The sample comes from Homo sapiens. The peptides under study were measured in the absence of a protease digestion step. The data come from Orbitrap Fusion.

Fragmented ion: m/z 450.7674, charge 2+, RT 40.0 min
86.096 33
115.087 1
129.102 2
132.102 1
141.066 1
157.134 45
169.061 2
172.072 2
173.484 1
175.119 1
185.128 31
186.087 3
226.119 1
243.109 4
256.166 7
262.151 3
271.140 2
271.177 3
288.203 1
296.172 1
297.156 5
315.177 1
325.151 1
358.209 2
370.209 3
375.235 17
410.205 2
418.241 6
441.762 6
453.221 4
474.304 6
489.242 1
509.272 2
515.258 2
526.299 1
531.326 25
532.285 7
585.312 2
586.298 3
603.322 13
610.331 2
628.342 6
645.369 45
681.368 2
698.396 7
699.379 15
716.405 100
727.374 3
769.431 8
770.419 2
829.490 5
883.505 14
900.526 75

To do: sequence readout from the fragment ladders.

The precursor m/z of 450.7674 at charge 2+ translates to a neutral mass of 899.520 Da.

The y-ion series, read from the C-terminus, with a start of 19.018 (water plus a proton):
y1 132.102: +113.084 = L/I
y2 288.203: +156.101 = R
y3 375.235: +87.032 = S
y4 474.304: +99.069 = V
y5 531.326: +57.022 = G
y6 645.369: +114.043 = N
y7 716.405: +71.036 = A
y8 829.490: +113.085 = L/I
Gap between the last y ion and the whole peptide (MH+): 71.04 = A

Reading the b ions from the N-terminus, with a proton (1.007) as the start:
b2 185.128: +184.121 = maybe A + L/I; order not shown
b3 256.166: +71.038 = A
b4 370.209: +114.043 = N
b? 526.299: +156.090 = maybe R, or G + V; order not shown
b? 769.431: +243.132 = maybe D + K, or R + S; order not shown
Gap from the last b ion to MH+ - H2O: 113.09 = L/I

The spectrum is assigned to ALANGVSRI, calculated mass 899.519 Da. Note that the steps do not separate L from I.

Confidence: secure
Ions assigned:
716.405 → y7
900.526 → prec
157.134 → a2
645.369 → y6
86.096 → immonium L/I
185.128 → b2
531.326 → y5
375.235 → y3
699.379 → y7-NH3
769.431 → b8
698.396 → y7-H2O
256.166 → b3
628.342 → y6-NH3
474.304 → y4
441.762 → prec-H2O^2+
829.490 → y8
243.109 → ANG internal
186.087 → AN internal
271.177 → y2-NH3
370.209 → b4
509.272 → b6-NH3
172.072 → NG internal
410.205 → b5-NH3
358.209 → y3-NH3
271.140 → NGV internal
288.203 → y2
526.299 → b6
132.102 → y1